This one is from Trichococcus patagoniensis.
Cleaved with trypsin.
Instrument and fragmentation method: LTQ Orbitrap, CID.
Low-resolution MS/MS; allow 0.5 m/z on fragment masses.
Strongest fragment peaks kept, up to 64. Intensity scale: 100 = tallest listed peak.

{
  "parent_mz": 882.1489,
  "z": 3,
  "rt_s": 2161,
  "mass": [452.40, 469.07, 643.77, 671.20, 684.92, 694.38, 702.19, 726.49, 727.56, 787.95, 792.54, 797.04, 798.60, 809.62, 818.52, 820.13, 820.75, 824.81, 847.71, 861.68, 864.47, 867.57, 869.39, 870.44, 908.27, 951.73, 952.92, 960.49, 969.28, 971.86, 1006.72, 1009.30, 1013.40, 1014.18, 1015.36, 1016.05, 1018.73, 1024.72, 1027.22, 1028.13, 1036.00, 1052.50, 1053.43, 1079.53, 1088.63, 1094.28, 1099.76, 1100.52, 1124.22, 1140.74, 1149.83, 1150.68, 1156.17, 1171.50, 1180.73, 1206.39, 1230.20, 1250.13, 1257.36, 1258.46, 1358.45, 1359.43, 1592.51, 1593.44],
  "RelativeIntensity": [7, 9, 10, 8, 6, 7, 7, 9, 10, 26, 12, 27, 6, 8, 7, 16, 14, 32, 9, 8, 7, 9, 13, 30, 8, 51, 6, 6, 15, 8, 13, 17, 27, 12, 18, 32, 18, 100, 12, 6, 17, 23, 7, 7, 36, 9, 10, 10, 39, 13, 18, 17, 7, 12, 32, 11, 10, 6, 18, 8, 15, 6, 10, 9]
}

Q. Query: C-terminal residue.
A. That is lysine (K).

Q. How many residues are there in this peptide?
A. 25 residues long.

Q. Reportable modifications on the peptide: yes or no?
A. None.

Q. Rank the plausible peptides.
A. GQVLAKPGSITPHTTFTAEVYVLSK
Certainty: very strong, 99%

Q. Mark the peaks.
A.
* 908.27 = y8
* 1009.30 = y9
* 1257.36 = y11
* 1358.45 = y12
* 1592.51 = y14
* 797.04 = y14^2
* 847.71 = y15^2
* 1024.72 = y19^2
* 1088.63 = y20^2
* 1124.22 = y21^2
* 1180.73 = y22^2
* 1230.20 = y23^2
* 469.07 = b5
* 1052.50 = b11
* 643.77 = b13^2
* 818.52 = b16^2
* 869.39 = b17^2
* 969.28 = b19^2
* 1018.73 = b20^2
* 1099.76 = b21^2
* 1149.83 = b22^2
* 1206.39 = b23^2
* 1250.13 = b24^2
* 1015.36 = y19-H2O^2
* 1079.53 = y20-H2O^2
* 1171.50 = y22-H2O^2
* 1053.43 = b11 isotope
* 1258.46 = y11 isotope
* 1359.43 = y12 isotope
* 1593.44 = y14 isotope